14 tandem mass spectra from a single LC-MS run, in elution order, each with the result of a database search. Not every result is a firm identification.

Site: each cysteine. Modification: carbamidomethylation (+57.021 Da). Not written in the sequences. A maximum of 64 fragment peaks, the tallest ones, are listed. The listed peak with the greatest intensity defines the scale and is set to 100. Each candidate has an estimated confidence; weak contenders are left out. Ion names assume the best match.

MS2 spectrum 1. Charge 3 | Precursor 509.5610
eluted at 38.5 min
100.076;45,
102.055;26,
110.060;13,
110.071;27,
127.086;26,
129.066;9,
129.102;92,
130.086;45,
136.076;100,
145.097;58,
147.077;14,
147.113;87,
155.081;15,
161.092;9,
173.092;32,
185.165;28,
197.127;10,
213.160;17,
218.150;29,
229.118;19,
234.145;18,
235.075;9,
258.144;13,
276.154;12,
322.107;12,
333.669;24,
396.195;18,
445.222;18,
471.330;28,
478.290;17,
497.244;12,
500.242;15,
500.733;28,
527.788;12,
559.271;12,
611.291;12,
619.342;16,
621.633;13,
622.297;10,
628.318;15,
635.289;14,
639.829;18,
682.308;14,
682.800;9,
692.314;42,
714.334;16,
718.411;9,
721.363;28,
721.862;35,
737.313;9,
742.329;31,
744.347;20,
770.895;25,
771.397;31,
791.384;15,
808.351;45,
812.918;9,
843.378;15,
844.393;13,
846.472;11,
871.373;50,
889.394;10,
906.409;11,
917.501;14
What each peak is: 147.113: y1 +K | 471.330: y4 +PVK | 682.308: y12++ | 129.102: y1-H2O | 130.086: y1-NH3 | 102.055: imm E | 136.076: imm Y
ID: YDEM(ox)ADEADPVKK
Confidence: good
Not ruled out: none
Precursor mass error: +0.3 ppm
Intensity explained: 26%
Neutral mass: 1525.661 Da
Likely co-fragmented peptide: ATSSM(ox)VYSHHAQVSNSIAK, 4+, precursor 509.25. Ions: 173.092: b2 | 218.150: y2 | 619.342: y6 | 718.411: y7 | 846.472: y8 | 917.501: y9

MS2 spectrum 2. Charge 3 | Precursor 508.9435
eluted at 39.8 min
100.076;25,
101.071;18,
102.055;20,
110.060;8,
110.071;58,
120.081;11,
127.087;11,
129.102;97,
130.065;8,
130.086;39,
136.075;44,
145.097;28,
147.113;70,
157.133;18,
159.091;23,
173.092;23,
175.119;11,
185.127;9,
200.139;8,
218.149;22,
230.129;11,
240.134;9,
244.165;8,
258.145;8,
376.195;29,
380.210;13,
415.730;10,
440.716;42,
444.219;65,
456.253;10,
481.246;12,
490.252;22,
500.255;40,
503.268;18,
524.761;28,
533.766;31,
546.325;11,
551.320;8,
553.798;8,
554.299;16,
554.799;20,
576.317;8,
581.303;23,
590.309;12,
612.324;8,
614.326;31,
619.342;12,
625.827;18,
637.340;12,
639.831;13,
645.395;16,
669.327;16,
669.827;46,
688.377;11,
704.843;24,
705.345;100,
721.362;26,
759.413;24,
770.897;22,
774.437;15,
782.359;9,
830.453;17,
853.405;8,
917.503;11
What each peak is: 147.113: y1 +K | 546.325: y5 | 645.395: y6 +V | 774.437: y7 +E | 456.253: y8++ +H | 614.326: b5 | 376.195: b6++ +H | 440.716: b7++ +E | 490.252: b8++ +V | 533.766: b9++ +S | 590.309: b10++ +L | 625.827: b11++ +A | 129.102: y1-H2O | 130.086: y1-NH3 | 258.145: y2-NH3 | 481.246: b8-H2O++ | 524.761: b9-H2O++ | 581.303: b10-H2O++ | 503.268: precursor-NH3+++ | 101.071: imm Q | 102.055: imm E | 110.071: imm H
ID: RSQLEHEVSLAQK
Confidence: firm
Not ruled out: none
Precursor mass error: +2.0 ppm
Intensity explained: 43%
Neutral mass: 1523.809 Da
Likely co-fragmented peptide: WAAHYVAAK, 2+, precursor 508.77. Ions: 218.149: y2 | 551.320: y5 | 688.377: y6 | 759.413: y7 | 830.453: y8

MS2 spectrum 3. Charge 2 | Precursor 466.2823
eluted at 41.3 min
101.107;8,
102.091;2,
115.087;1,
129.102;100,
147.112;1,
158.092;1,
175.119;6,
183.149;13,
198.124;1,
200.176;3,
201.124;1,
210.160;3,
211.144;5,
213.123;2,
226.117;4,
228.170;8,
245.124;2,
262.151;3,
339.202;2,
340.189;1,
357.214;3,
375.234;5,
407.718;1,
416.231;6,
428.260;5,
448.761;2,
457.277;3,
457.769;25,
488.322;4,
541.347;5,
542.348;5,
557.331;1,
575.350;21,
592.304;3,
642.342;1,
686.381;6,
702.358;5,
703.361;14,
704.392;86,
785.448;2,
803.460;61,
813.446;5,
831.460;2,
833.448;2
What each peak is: 175.119: y1 +R | 262.151: y2 +S | 375.234: y3 +L | 488.322: y4 +L | 575.350: y5 +S | 704.392: y6 +E | 803.460: y7 +V | 228.170: b2 +KV | 357.214: b3 +E | 557.331: b5 +SL | 158.092: y1-NH3 | 245.124: y2-NH3 | 686.381: y6-H2O | 785.448: y7-H2O | 210.160: b2-H2O | 211.144: b2-NH3 | 339.202: b3-H2O | 340.189: b3-NH3 | 101.107: a1 | 200.176: a2 | 457.277: precursor-H2O++ | 457.769: precursor-NH3++ | 201.124: internal-SL
ID: KVESLLSR
Confidence: firm
Not ruled out: none
Precursor mass error: +0.2 ppm
Intensity explained: 59%
Neutral mass: 930.550 Da

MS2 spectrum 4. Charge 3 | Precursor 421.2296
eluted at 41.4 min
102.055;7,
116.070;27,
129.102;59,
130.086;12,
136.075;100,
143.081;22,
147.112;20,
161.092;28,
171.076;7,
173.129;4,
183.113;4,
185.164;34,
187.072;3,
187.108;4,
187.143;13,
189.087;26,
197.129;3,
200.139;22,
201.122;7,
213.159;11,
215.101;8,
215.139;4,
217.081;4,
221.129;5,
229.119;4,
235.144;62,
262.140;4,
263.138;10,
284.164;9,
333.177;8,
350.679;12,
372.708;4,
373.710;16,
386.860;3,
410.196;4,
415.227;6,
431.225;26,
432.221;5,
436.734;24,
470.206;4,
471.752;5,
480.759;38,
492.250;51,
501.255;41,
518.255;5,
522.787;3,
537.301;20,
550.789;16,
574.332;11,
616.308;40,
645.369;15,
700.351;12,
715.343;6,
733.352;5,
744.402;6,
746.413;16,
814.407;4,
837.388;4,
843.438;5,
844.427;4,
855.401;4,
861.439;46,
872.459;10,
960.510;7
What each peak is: 147.112: y1 +K | 262.140: y2 +D | 574.332: y5 +GRV | 645.369: y6 +A | 746.413: y7 +T | 373.710: y7++ | 861.439: y8 +D | 431.225: y8++ | 960.510: y9 +V | 480.759: y9++ | 537.301: y10++ +L | 189.087: b2 +ST | 129.102: y1-H2O | 130.086: y1-NH3 | 843.438: y8-H2O | 471.752: y9-H2O++ | 171.076: b2-H2O | 161.092: a2 | 415.227: precursor-H2O+++
ID: STLVDTAGRVDK
Confidence: firm
Not ruled out: none
Precursor mass error: -0.3 ppm
Intensity explained: 36%
Neutral mass: 1260.667 Da
Likely co-fragmented peptide: YVEGAKPWGEK, 3+, precursor 421.88. Ions: 263.138: b2 | 333.177: y3 | 616.308: y5 | 744.402: y6 | 872.459: y8

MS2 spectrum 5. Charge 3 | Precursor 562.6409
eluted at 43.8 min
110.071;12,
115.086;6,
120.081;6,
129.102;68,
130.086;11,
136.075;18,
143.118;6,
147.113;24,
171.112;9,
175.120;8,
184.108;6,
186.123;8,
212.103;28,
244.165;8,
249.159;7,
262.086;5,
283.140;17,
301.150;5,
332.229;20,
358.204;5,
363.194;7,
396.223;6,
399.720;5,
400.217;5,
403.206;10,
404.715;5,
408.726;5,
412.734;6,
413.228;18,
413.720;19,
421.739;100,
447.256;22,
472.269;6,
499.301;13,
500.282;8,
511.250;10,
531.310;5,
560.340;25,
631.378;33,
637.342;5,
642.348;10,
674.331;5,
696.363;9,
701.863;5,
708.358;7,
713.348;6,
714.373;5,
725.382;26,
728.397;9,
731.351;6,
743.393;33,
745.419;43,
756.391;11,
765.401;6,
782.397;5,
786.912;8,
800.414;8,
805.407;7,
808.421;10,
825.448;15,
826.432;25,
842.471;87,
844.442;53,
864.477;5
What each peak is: 147.113: y1 +K | 332.229: y3 +GK | 447.256: y4 +D | 560.340: y5 +I | 631.378: y6 +A | 745.419: y7 +N | 842.471: y8 +P | 421.739: y8++ | 701.863: y13++ | 786.912: y15++ +GL | 171.112: b2 +LG | 642.348: b6 | 743.393: b7 +T | 844.442: b8 +T | 129.102: y1-H2O | 130.086: y1-NH3 | 728.397: y7-NH3 | 825.448: y8-NH3 | 412.734: y8-H2O++ | 413.228: y8-NH3++ | 725.382: b7-H2O | 363.194: b7-H2O++ | 826.432: b8-H2O | 413.720: b8-H2O++ | 143.118: a2 | 184.108: internal-PN-CO | 186.123: internal-GK | 212.103: internal-PN | 283.140: internal-PNA | 301.150: internal-DGK | 396.223: internal-PNAI | 511.250: internal-PNAID
ID: LGLKDDTTPNAIDGKK
Confidence: firm
Not ruled out: none
Precursor mass error: +0.8 ppm
Intensity explained: 77%
Neutral mass: 1684.901 Da

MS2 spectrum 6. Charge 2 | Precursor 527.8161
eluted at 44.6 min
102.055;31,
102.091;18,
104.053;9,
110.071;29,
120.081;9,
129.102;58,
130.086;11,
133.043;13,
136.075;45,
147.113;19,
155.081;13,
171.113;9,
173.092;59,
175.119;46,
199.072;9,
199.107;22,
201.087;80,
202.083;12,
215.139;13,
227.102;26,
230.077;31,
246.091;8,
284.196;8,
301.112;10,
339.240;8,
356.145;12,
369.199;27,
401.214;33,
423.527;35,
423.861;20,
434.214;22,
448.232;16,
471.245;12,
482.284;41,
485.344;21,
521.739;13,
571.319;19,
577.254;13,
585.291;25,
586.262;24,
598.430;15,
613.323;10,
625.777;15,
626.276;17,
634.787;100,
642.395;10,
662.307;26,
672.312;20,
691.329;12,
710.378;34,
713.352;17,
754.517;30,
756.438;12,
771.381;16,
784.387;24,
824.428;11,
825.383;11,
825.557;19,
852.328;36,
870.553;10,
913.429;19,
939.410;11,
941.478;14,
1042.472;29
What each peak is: 147.113: y1 +K | 485.344: y4 +PLK | 598.430: y5 +L | 754.517: y7 +GV | 825.557: y8 +A | 230.077: b2 +ND | 301.112: b3 +A | 129.102: y1-H2O | 130.086: y1-NH3 | 202.083: a2
ID: NDAGVLPLKK
Confidence: good
Not ruled out: none
Precursor mass error: -0.6 ppm
Intensity explained: 16%
Neutral mass: 1053.618 Da
Likely co-fragmented peptide: AELPEEEAQHCIR, 3+, precursor 527.92. Ions: 175.119: y1 | 201.087: b2 | 448.232: y3 | 585.291: y4 | 713.352: y5 | 784.387: y6 | 913.429: y7 | 1042.472: y8

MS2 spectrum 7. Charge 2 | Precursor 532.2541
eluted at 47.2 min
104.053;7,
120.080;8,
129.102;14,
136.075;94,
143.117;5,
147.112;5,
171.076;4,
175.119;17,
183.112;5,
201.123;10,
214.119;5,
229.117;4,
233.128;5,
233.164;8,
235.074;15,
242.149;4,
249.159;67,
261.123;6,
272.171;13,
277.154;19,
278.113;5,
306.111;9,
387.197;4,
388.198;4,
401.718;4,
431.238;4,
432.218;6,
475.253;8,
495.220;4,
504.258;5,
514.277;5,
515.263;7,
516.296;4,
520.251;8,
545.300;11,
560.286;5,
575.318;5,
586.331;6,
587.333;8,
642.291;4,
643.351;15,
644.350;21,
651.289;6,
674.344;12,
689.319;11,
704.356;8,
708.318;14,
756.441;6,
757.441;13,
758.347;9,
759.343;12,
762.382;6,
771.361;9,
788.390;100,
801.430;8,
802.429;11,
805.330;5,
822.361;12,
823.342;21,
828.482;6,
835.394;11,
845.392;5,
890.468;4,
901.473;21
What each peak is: 175.119: y1 +R | 272.171: y2 +P | 504.258: y4 +TM | 651.289: y5 +M(ox) | 708.318: y6 +G | 822.361: y7 +N | 242.149: b3 +AGL | 805.330: y7-NH3 | 104.053: imm M
ID: AGLNGM(ox)TMPR
Confidence: tentative
Not ruled out: AGLNGMTM(ox)PR - tentative
Neutral mass: 1062.494 Da
Likely co-fragmented peptide: YLVEEHFK, 2+, precursor 532.77. Ions: 147.112: y1 | 277.154: b2 | 431.238: y3 | 689.319: y5 | 771.361: b6 | 788.390: y6 | 901.473: y7

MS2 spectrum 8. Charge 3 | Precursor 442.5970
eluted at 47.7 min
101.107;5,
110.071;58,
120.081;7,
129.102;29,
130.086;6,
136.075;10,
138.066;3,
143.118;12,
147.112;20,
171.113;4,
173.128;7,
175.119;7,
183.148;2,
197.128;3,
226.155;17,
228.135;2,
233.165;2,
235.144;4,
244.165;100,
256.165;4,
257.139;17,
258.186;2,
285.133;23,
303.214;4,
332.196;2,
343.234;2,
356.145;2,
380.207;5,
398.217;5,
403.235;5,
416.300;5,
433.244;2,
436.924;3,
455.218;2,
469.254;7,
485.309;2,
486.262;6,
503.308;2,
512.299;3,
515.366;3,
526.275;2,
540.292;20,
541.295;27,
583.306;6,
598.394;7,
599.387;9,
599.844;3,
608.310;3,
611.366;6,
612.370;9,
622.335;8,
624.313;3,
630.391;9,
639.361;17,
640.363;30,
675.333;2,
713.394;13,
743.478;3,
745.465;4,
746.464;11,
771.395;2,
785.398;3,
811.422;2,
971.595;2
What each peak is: 175.119: y1 +R | 303.214: y2 +K | 416.300: y3 +I | 515.366: y4 +V | 258.186: y4++ | 630.391: y5 +D | 743.478: y6 +I | 971.595: y8 +EV | 226.155: b2 +KP | 583.306: b5 +EEV | 811.422: b7 +ID | 512.299: b9++ +VI | 101.107: a1 | 436.924: precursor-NH3+++
ID: KPEEVIDVIKR
Confidence: good
Not ruled out: none
Precursor mass error: -1.7 ppm
Intensity explained: 12%
Neutral mass: 1324.769 Da
Likely co-fragmented peptide: HFLAAVPK, 2+, precursor 441.76. Ions: 147.112: y1 | 244.165: y2 | 285.133: b2 | 343.234: y3 | 398.217: b3 | 469.254: b4 | 485.309: y5 | 540.292: b5 | 598.394: y6 | 639.361: b6 | 745.465: y7

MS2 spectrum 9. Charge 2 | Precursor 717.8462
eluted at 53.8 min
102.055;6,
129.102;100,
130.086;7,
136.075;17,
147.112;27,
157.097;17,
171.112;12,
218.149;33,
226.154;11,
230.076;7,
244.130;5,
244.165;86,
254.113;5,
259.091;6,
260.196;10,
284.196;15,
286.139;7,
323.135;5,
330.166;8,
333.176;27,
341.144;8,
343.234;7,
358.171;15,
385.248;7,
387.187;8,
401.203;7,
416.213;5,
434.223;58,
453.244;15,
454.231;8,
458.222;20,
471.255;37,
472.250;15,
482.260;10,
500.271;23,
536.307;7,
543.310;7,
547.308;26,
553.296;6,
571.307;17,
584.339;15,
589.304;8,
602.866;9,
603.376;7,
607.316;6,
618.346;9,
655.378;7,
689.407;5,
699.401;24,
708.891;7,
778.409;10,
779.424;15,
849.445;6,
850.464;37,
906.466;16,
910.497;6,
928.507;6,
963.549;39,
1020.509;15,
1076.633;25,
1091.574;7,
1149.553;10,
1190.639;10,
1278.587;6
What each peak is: 147.112: y1 +K | 260.196: y2 +I | 536.307: y4 +FE | 778.409: y6 +NQ | 849.445: y7 +A | 906.466: y8 +G | 1020.509: y9 +N | 1149.553: y10 +E | 1278.587: y11 +E | 157.097: b2 +GV | 286.139: b3 +E | 130.086: y1-NH3 | 129.102: a2 | 102.055: imm E
ID: GVEENGANQFEIK
Confidence: firm
Not ruled out: none
Precursor mass error: -0.6 ppm
Intensity explained: 24%
Neutral mass: 1433.678 Da

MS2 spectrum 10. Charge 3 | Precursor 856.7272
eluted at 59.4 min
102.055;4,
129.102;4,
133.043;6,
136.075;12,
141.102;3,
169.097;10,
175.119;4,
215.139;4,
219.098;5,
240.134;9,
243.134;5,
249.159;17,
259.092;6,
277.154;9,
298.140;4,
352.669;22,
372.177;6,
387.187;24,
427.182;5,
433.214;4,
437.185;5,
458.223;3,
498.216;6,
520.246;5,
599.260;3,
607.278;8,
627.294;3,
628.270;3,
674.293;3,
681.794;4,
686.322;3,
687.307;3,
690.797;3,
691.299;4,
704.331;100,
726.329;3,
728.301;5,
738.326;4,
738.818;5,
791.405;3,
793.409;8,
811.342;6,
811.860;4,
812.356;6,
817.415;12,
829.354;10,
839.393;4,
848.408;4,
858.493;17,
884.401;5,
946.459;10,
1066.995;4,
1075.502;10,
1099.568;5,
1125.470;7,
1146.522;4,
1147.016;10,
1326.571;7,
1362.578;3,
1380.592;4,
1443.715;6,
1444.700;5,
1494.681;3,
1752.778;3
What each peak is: 175.119: y1 +R | 433.214: y4 +GSN | 520.246: y5 +S | 607.278: y6 +S | 704.331: y7 +P | 352.669: y7++ | 817.415: y8 +L | 946.459: y9 +E | 1075.502: y10 +E | 1443.715: y14 | 1146.522: y21++ | 277.154: b2 +LY | 437.185: b3 +C | 1125.470: b9 | 1380.592: b12 +PGT | 690.797: b12++ | 811.860: b14++ +IE | 686.322: y7-H2O | 687.307: y7-NH3 | 1362.578: b12-H2O | 681.794: b12-H2O++ | 249.159: a2 | 215.139: internal-TI | 243.134: internal-IE | 259.092: internal-EE | 372.177: internal-IEE | 627.294: internal-PGTIEE | 102.055: imm E | 133.043: imm C(cam) | 136.075: imm Y | 691.299: b12++ isotope | 812.356: b14++ isotope | 1147.016: y21++ isotope
ID: LYCTYTGHEPGTIEELPSSGSNR
Confidence: firm
Not ruled out: none
Precursor mass error: -0.0 ppm
Intensity explained: 63%
Neutral mass: 2567.160 Da

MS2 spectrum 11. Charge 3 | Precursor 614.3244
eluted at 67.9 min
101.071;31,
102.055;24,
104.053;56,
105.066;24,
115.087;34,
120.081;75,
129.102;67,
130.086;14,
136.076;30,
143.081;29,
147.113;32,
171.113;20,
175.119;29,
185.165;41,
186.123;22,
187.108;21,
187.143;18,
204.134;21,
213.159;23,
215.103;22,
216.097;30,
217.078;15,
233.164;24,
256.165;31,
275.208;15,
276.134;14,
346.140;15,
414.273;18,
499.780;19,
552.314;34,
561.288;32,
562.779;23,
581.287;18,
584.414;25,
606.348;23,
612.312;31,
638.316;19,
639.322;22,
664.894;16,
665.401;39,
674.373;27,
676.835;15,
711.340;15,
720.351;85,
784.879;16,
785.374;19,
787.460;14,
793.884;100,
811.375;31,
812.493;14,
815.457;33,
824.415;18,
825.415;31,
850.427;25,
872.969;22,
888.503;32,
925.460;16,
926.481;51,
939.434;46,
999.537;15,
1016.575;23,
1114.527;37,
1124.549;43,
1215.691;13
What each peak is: 175.119: y1 +R | 581.287: y4 +CFV | 811.375: y6 +TE | 939.434: y7 +Q | 1124.549: y9 +GK | 562.779: y9++ | 612.312: y10++ +V | 143.081: b2 +AA | 256.165: b3 +I | 825.415: b15-NH3++ | 115.087: a2 | 101.071: imm Q | 102.055: imm E | 120.081: imm F
ID: AAIFSKVGKQTECFVR
Confidence: good
Not ruled out: none
Precursor mass error: -8.2 ppm
Intensity explained: 26%
Neutral mass: 1839.951 Da

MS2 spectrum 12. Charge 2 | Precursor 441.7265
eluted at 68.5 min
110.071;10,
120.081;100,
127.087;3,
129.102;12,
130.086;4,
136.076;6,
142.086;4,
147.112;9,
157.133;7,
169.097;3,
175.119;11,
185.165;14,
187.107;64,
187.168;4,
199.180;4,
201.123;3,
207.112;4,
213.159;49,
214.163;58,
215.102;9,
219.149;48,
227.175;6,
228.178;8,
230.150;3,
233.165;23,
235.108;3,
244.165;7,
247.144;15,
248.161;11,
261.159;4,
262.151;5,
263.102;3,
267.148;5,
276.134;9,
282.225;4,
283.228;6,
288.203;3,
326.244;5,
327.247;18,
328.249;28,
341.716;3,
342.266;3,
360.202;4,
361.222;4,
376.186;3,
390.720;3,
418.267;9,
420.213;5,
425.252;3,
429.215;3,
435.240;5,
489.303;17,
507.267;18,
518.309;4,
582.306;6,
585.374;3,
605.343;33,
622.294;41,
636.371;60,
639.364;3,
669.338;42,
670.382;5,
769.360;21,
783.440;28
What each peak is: 175.119: y1 +R | 360.202: y3 +AN | 507.267: y4 +F | 622.294: y5 +D | 769.360: y6 +F | 261.159: b2 +LF | 376.186: b3 +D | 233.165: a2 | 120.081: imm F
ID: LFDFANR
Confidence: good
Not ruled out: none
Precursor mass error: -1.3 ppm
Intensity explained: 25%
Neutral mass: 881.438 Da
Likely co-fragmented peptide: VFFAGLTK, 2+, precursor 441.76. Ions: 147.112: y1 | 247.144: b2 | 248.161: y2 | 418.267: y4 | 489.303: y5 | 636.371: y6 | 783.440: y7

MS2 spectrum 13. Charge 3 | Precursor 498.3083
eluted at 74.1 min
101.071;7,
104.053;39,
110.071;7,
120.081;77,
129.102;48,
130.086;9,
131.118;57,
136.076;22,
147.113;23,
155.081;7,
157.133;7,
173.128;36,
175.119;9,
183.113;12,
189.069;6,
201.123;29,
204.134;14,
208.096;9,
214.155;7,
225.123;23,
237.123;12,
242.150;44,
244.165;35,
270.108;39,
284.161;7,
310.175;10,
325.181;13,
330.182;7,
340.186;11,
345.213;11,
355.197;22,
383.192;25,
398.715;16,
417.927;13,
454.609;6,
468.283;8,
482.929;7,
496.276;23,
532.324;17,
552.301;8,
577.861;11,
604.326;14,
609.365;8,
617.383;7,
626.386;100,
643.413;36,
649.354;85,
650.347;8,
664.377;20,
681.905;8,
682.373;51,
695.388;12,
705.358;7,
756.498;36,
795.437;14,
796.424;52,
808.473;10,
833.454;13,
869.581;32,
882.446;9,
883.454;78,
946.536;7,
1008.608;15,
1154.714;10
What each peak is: 147.113: y1 +K | 244.165: y2 +P | 345.213: y3 +T | 643.413: y6 +GKI | 756.498: y7 +I | 869.581: y8 +L | 1154.714: y11 +GDI | 577.861: y11++ | 626.386: y12++ +P | 417.927: y12+++ | 242.150: b2 +IQ | 129.102: y1-H2O | 130.086: y1-NH3 | 617.383: y12-H2O++ | 681.905: y13-NH3++ | 225.123: b2-NH3 | 214.155: a2 | 270.108: internal-PGD | 383.192: internal-PGDI | 496.276: internal-PGDIL | 101.071: imm Q
ID: IQPGDILIGKITPK
Confidence: firm
Not ruled out: none
Precursor mass error: +0.4 ppm
Intensity explained: 38%
Neutral mass: 1491.903 Da
Likely co-fragmented peptide: ISFPLEYK, 2+, precursor 498.77. Ions: 201.123: b2 | 310.175: y2 | 552.301: y4 | 649.354: y5 | 796.424: y6 | 883.454: y7

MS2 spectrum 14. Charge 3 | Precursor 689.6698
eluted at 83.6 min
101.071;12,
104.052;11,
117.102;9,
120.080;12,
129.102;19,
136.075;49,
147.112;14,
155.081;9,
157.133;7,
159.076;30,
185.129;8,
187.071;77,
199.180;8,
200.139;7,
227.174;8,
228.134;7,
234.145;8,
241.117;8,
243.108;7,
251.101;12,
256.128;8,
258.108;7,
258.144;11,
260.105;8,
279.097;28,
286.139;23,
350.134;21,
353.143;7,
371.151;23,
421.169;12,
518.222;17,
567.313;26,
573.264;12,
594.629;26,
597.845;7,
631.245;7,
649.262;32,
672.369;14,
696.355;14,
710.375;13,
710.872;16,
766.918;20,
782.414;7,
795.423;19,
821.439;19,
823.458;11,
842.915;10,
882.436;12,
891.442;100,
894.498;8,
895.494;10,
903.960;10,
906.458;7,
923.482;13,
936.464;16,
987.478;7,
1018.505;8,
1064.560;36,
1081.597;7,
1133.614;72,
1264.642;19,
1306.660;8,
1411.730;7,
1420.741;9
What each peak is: 147.112: y1 +K | 567.313: y4 +YKE | 696.355: y5 +E | 795.423: y6 +V | 923.482: y7 +Q | 1133.614: y9 +PL | 1411.730: y11 +FM | 842.915: y14++ +GTD | 891.442: y15++ +P | 594.629: y15+++ | 187.071: b2 +DA | 286.139: b3 +V | 129.102: y1-H2O | 906.458: y7-NH3 | 882.436: y15-H2O++ | 159.076: a2 | 258.144: a3 | 155.081: internal-PG | 200.139: internal-QV-CO | 228.134: internal-QV | 256.128: internal-PGT | 518.222: internal-PGTDF | 649.262: internal-PGTDFM | 101.071: imm Q | 104.052: imm M | 120.080: imm F | 136.075: imm Y
ID: DAVPGTDFMPLQVEYKEK
Confidence: good
Not ruled out: none
Precursor mass error: -7.5 ppm
Intensity explained: 59%
Neutral mass: 2065.988 Da
Likely co-fragmented peptide: YDAAIILNQPSLEKFESK, 3+, precursor 689.36. Ions: 234.145: y2 | 279.097: b2 | 350.134: b3 | 421.169: b4 | 1064.560: y9 | 1306.660: y11

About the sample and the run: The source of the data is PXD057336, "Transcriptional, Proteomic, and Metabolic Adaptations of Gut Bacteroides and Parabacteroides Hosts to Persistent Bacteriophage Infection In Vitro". Enzymatic digestion was performed using trypsin. The spectra come from Orbitrap Exploris 480, and fragmentation was by HCD.